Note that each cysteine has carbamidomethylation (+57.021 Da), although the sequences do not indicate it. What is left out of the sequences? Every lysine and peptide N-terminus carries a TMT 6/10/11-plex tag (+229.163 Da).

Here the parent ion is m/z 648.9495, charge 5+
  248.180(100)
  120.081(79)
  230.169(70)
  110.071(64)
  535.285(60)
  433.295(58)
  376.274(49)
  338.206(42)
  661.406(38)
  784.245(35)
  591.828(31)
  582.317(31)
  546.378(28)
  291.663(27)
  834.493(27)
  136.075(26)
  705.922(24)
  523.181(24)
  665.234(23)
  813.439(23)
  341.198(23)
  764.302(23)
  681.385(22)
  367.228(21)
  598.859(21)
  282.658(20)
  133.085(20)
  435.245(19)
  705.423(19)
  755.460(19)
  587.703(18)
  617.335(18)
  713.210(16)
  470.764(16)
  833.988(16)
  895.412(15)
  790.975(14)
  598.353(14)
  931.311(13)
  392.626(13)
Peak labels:
110.071	imm H
120.081	imm F
230.169	tag ion
282.658	b3-H2O(2+)
291.663	b3(2+)
341.198	b4(2+)
367.228	b1
376.274	y1
535.285	b8-H2O(2+)
582.317	b3
598.353	y8(2+)
598.859	y8(2+) iso1
681.385	b4
705.423	y10(2+)
705.922	y10(2+) iso1
833.988	y13(2+)
834.493	y13(2+) iso1
Candidate sequences: {"HSQVFSTAEDNQSAVTIHVLQGERK as its M+1 isotope": "moderate"}

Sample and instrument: The proteins had been digested by trypsin.